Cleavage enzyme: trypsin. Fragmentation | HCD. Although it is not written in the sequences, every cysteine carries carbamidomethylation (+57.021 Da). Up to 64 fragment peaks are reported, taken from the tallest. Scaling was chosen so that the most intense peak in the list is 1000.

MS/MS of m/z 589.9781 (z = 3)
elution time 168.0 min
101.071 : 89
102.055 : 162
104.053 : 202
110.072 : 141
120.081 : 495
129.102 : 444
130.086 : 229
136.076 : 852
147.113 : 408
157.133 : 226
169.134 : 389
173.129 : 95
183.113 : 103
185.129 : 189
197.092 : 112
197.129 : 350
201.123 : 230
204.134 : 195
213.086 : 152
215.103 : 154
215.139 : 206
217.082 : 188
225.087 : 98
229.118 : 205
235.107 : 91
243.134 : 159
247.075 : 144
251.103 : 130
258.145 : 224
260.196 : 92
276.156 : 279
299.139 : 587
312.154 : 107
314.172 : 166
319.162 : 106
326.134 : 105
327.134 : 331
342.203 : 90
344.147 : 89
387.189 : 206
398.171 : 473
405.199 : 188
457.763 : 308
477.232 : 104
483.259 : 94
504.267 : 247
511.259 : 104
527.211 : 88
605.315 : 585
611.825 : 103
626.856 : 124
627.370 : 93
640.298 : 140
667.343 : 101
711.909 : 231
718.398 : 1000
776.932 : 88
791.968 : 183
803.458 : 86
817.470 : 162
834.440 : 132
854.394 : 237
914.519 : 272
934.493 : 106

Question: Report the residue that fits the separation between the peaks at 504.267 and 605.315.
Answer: The observed gap, 101.048, agrees with the residue mass of threonine (T), 101.048.

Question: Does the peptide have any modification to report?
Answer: No, none to report.

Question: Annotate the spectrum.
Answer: 147.113 y1 +K, 276.156 y2 +E, 405.199 y3 +E, 504.267 y4 +V, 605.315 y5 +T, 718.398 y6 +L, 817.470 y7 +V, 914.519 y8 +P, 457.763 y8++, 327.134 b2 +YY, 398.171 b3 +A, 511.259 b4 +I, 640.298 b5 +E, 854.394 b7 +VD, 129.102 y1-H2O, 130.086 y1-NH3, 258.145 y2-H2O, 387.189 y3-H2O, 299.139 a2, 483.259 a4, 157.133 internal AI-CO, 169.134 internal PV-CO, 173.129 internal TV-CO, 183.113 internal TV-H2O, 185.129 internal AI, 197.129 internal PV, 201.123 internal TV, 213.086 internal DP, 215.103 internal VD, 215.139 internal LT, 229.118 internal EV, 235.107 internal YA, 243.134 internal IE, 312.154 internal VDP, 314.172 internal AIE, 326.134 internal EVD-H2O, 342.203 internal IEV, 344.147 internal EVD, 477.232 internal YAIE, 102.055 imm(E), 136.076 imm(Y)

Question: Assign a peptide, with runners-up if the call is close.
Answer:
* YYAIEVDPVLTVEEK | probable, 90%

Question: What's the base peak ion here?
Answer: m/z 718.398 = y6; the last 6 residues (LTVEEK), charge 1+.

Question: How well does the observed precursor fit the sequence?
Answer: The error is +8.3 ppm, given a calculated m/z of 589.9732.

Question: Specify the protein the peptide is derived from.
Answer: Cytosolic 5'-nucleotidase 3A (NT5C3A, Q9H0P0), residues 131 to 145.